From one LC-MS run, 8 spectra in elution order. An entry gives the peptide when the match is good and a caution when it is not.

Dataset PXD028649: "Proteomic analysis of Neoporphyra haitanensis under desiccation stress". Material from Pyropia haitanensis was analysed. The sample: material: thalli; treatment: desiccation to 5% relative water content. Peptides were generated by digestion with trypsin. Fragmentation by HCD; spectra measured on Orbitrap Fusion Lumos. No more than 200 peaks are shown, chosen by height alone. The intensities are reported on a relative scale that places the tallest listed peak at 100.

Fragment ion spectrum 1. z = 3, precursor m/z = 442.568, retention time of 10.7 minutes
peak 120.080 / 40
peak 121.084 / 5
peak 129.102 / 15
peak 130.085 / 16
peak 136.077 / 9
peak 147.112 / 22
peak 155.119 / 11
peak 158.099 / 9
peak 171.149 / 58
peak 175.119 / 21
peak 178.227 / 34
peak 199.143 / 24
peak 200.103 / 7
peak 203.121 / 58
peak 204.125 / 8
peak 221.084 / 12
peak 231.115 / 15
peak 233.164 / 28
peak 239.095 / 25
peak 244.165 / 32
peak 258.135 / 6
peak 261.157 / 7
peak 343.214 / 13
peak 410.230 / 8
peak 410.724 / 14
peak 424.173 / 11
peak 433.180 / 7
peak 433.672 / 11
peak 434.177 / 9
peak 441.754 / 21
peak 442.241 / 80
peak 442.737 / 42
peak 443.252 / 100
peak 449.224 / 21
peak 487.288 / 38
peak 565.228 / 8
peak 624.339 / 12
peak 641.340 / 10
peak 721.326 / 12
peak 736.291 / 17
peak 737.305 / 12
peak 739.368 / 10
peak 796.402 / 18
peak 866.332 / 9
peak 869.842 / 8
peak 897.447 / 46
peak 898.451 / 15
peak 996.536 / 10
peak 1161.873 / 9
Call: VVMVTGDHPATAK, confident, 99%
Chemical formula: C57H96N16O18S
Explained intensity: 28%
Bond coverage: 7 of 12
Interpreted peaks:
mz,ion
147.112,y1
487.288,y5
624.339,y6
739.368,y7
796.402,y8
897.447,y9
449.224,y9++
199.143,b2
129.102,y1-H2O
130.085,y1-NH3
171.149,a2
898.451,y9 13C

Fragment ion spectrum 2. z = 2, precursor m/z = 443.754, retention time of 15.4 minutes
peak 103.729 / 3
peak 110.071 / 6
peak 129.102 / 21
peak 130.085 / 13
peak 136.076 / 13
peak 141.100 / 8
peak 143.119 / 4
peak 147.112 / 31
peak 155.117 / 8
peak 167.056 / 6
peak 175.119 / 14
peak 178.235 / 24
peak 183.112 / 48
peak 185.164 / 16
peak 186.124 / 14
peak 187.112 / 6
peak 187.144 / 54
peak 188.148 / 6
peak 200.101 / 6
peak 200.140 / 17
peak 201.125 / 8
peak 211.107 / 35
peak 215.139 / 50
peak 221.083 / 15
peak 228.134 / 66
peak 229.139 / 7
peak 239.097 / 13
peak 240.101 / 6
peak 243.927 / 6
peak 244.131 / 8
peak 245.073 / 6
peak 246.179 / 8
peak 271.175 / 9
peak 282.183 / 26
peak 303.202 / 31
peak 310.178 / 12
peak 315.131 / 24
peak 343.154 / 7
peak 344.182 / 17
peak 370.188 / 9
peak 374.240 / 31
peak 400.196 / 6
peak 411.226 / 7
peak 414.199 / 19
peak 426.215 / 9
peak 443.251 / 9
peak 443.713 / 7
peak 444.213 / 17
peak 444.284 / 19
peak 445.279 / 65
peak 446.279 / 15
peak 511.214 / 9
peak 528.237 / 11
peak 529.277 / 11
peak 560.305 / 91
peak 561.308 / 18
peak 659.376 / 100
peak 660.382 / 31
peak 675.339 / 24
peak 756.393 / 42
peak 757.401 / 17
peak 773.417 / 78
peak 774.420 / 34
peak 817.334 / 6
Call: LNVDAAGVK, confident, 99%
Chemical formula: C38H67N11O13
Explained intensity: 53%
Bond coverage: 7 of 8
From protein: Uncharacterized protein (I4F81_004443, A0ACC3BVX8)
Location: 341-349
Interpreted peaks:
mz,ion
147.112,y1
246.179,y2
303.202,y3
374.240,y4
560.305,y6
659.376,y7
773.417,y8
228.134,b2
129.102,y1-H2O
130.085,y1-NH3
756.393,y8-NH3
211.107,b2-NH3
310.178,b3-NH3
200.140,a2
200.101,int(AAG)
315.131,int(DAAG)
229.139,b2 13C
561.308,y6 13C
660.382,y7 13C
757.401,y8-NH3 13C
774.420,y8 13C

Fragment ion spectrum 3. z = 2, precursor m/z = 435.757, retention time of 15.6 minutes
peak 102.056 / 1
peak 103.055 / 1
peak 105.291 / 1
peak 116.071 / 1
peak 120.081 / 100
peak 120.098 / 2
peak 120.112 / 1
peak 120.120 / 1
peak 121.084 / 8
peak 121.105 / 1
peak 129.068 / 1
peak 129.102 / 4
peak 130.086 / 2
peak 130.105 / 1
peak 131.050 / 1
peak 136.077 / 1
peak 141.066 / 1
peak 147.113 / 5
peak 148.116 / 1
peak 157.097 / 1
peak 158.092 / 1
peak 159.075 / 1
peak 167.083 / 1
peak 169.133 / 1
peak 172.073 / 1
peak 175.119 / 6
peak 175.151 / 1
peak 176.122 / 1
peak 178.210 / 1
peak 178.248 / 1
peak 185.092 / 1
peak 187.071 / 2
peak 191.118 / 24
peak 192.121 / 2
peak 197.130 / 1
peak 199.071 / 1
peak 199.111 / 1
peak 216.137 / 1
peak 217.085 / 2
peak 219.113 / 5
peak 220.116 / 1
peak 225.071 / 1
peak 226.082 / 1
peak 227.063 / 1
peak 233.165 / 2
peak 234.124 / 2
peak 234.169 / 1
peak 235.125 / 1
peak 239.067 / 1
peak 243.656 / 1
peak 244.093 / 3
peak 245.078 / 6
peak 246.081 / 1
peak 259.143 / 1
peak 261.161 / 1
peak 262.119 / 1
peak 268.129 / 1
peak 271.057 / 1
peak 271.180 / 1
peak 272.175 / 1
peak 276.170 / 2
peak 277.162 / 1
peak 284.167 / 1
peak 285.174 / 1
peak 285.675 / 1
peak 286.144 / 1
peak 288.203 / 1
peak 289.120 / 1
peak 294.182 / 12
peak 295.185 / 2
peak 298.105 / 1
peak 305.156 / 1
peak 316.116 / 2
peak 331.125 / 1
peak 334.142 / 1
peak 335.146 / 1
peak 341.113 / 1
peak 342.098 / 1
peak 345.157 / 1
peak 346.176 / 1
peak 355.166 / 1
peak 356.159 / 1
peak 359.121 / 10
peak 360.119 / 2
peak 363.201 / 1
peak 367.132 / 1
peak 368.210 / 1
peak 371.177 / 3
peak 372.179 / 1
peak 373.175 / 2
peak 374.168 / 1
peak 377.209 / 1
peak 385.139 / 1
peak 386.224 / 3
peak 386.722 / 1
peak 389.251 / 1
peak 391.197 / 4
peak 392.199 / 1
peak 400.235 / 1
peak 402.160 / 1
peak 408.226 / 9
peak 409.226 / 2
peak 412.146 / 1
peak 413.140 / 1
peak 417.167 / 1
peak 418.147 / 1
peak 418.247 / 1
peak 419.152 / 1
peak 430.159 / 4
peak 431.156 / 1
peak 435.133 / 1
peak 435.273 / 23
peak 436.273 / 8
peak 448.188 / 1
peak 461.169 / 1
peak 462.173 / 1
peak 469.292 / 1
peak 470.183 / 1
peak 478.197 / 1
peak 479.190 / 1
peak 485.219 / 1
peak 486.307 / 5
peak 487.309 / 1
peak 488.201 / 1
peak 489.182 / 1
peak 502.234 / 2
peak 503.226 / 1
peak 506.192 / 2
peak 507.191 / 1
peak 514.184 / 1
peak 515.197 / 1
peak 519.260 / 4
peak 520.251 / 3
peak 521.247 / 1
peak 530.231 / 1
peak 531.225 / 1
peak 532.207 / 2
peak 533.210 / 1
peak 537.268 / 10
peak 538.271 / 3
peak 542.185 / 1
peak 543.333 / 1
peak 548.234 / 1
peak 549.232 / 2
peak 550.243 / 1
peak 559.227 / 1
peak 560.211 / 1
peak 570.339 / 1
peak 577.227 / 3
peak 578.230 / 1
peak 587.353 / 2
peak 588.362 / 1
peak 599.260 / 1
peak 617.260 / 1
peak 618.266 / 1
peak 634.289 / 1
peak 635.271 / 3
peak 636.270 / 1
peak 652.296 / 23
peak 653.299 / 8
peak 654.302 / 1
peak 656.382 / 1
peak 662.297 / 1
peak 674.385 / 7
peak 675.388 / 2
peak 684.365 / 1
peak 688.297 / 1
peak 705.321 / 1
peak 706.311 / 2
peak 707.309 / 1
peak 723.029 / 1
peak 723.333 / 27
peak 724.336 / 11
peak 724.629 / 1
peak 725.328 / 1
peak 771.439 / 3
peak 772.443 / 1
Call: VPSTPLTR, fairly confident, 90%
Chemical formula: C38H67N11O12
Explained intensity: 11%
Bond coverage: 7 of 7
From protein: Uncharacterized protein (I4F81_007707, A0ACC3C4T2)
Location: 8-15
Interpreted peaks:
mz,ion
175.119,y1
276.170,y2
389.251,y3
486.307,y4
243.656,y4++
587.353,y5
294.182,y5++
674.385,y6
771.439,y7
386.224,y7++
197.130,b2
158.092,y1-NH3
259.143,y2-NH3
285.174,y5-H2O++
656.382,y6-H2O
169.133,a2
176.122,y1 13C
285.675,y5-H2O++ 13C
487.309,y4 13C
588.362,y5 13C
675.388,y6 13C
772.443,y7 13C

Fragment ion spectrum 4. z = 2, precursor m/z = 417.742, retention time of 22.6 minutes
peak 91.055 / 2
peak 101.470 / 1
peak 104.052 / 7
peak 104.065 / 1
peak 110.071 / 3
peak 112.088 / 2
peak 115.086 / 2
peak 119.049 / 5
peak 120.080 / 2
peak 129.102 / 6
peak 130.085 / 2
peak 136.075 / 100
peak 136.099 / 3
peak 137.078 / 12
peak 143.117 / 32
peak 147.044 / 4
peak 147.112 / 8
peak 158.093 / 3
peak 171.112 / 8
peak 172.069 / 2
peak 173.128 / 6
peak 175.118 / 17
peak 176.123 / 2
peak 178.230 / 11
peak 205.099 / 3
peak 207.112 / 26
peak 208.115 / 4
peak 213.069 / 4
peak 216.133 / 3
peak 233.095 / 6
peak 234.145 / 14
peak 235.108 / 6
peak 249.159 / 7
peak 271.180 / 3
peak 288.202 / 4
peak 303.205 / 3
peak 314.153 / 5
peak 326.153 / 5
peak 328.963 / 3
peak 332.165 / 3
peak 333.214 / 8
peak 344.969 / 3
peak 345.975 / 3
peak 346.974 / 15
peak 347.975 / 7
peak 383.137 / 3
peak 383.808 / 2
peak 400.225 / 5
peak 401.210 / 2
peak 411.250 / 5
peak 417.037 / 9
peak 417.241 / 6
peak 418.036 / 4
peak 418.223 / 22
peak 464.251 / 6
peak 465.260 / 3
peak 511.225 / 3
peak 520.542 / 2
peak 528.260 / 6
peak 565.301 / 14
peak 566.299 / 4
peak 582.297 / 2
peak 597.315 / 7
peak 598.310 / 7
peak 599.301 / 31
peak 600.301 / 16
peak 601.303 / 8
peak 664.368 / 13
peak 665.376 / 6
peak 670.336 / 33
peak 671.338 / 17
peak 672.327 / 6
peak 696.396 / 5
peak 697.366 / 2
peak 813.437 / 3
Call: GLVTMVSK, confident, 98%
Chemical formula: C36H67N9O11S
Explained intensity: 22%
Bond coverage: 6 of 7
From protein: Uncharacterized protein (I4F81_000146, A0ACC3BIB1)
Location: 119-126
Interpreted peaks:
mz,ion
147.112,y1
234.145,y2
333.214,y3
464.251,y4
565.301,y5
664.368,y6
171.112,b2
129.102,y1-H2O
130.085,y1-NH3
216.133,y2-H2O
143.117,a2
314.153,int(VTM-H2O)
332.165,int(VTM)
104.052,M immonium
566.299,y5 13C
665.376,y6 13C

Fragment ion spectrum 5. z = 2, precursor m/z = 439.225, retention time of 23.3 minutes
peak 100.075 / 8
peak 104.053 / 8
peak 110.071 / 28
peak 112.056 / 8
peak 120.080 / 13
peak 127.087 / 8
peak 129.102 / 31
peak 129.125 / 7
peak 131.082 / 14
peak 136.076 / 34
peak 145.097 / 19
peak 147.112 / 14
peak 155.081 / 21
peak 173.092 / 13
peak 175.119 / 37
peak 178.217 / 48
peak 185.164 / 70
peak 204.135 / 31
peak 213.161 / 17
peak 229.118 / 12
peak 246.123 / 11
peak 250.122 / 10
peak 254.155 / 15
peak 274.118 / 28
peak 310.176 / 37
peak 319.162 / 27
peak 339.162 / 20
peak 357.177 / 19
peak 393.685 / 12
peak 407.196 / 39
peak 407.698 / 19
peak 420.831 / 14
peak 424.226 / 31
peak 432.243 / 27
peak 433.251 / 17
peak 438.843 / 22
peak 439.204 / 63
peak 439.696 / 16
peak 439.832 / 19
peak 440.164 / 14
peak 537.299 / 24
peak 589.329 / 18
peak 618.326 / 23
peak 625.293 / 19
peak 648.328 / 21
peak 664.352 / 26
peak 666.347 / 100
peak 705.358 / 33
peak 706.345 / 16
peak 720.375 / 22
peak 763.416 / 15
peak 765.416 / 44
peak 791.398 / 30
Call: ATSWLDGK, fairly confident, 95%
Chemical formula: C39H60N10O13
Explained intensity: 18%
Bond coverage: 6 of 7
From protein: Uncharacterized protein (I4F81_002302, A0ACC3BQ15)
Location: 261-268
Interpreted peaks:
mz,ion
147.112,y1
204.135,y2
319.162,y3
432.243,y4
618.326,y5
705.358,y6
173.092,b2
129.102,y1-H2O
155.081,b2-H2O
145.097,a2

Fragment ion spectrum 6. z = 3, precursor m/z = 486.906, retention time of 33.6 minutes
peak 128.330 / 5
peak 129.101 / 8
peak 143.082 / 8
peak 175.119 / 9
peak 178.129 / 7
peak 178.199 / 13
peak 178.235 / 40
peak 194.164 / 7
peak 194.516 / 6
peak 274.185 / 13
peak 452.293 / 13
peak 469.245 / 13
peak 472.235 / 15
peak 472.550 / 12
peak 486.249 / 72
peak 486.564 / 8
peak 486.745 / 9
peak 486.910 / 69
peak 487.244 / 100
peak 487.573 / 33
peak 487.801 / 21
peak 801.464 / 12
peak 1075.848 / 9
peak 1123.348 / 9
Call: unidentified

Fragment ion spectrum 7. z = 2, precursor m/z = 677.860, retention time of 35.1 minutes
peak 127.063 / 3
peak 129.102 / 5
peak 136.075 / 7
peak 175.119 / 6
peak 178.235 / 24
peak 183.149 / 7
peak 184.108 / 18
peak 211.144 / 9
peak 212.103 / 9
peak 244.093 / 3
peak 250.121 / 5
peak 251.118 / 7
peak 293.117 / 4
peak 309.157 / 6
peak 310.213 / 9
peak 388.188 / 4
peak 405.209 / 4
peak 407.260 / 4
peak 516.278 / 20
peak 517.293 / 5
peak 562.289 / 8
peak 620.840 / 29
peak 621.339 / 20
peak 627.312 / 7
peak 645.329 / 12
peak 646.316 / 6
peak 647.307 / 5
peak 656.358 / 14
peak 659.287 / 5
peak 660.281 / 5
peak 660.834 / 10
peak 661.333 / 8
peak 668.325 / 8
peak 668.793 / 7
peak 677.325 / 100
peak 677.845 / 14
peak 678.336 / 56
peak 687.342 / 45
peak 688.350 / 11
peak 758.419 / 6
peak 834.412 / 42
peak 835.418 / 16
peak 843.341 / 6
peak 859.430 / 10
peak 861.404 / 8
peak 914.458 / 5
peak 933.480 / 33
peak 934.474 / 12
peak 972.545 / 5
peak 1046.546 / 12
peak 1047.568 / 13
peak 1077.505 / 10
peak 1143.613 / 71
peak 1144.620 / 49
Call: NPPLVFPGETQR, confident, 99%
Chemical formula: C61H95N17O18
Explained intensity: 46%
Bond coverage: 7 of 11
From protein: Uncharacterized protein (I4F81_001923, A0ACC3BP99)
Location: 86-97
Interpreted peaks:
mz,ion
175.119,y1
687.342,y6
834.412,y7
933.480,y8
1143.613,y10
620.840,y11++
212.103,b2
309.157,b3
405.209,b4-NH3
184.108,a2
183.149,int(PL-CO)
211.144,int(PL)
310.213,int(PLV)
621.339,y11++ 13C
688.350,y6 13C
835.418,y7 13C
1144.620,y10 13C

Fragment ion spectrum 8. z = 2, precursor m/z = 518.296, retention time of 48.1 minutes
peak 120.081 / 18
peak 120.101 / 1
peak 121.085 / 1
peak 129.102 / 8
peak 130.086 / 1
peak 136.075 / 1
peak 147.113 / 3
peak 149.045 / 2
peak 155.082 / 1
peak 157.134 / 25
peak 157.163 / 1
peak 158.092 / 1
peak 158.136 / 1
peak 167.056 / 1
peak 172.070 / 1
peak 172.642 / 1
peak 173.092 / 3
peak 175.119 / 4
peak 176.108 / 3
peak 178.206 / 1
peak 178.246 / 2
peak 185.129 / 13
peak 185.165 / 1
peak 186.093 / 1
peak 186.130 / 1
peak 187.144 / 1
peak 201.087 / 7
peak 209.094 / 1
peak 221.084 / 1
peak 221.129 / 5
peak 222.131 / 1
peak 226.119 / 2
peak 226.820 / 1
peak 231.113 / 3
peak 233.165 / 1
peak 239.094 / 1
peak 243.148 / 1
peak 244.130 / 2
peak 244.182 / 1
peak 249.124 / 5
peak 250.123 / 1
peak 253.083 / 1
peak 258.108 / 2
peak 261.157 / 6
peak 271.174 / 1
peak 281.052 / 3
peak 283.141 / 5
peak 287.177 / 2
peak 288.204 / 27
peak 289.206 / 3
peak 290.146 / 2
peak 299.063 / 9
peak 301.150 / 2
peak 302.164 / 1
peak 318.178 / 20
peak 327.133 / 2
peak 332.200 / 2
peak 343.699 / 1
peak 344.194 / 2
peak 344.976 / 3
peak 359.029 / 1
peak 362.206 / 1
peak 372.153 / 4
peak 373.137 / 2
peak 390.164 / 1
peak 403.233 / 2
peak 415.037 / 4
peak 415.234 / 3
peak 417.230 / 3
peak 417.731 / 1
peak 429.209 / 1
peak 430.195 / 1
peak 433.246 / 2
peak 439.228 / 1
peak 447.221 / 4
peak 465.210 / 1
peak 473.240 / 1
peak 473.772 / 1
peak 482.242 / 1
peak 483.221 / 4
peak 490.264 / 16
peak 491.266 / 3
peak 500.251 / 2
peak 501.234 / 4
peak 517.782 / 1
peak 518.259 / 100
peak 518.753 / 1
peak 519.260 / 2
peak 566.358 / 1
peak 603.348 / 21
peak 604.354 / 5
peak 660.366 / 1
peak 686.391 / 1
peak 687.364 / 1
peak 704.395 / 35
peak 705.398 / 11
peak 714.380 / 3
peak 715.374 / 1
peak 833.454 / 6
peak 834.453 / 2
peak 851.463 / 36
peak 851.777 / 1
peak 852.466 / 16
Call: ALFTISDLR, confident, 99%
Chemical formula: C47H78N12O14
Explained intensity: 53%
Bond coverage: 7 of 8
From protein: Uncharacterized protein (I4F81_002466, A0ACC3BQH7)
Location: 87-95
Interpreted peaks:
mz,ion
175.119,y1
288.204,y2
403.233,y3
490.264,y4
603.348,y5
704.395,y6
851.463,y7
185.129,b2
332.200,b3
433.246,b4
158.092,y1-NH3
271.174,y2-NH3
473.240,y4-NH3
686.391,y6-H2O
687.364,y6-NH3
343.699,y6-H2O++
833.454,y7-H2O
417.230,y7-H2O++
473.772,y8-H2O++
415.234,b4-H2O
157.134,a2
221.129,int(FT-CO)
231.113,int(FT-H2O)
249.124,int(FT)
362.206,int(LFT)
120.081,F immonium
121.085,F immonium 13C
158.136,a2 13C
186.130,b2 13C
222.131,int(FT-CO) 13C
289.206,y2 13C
417.731,y7-H2O++ 13C
491.266,y4 13C
604.354,y5 13C
705.398,y6 13C
834.453,y7-H2O 13C
852.466,y7 13C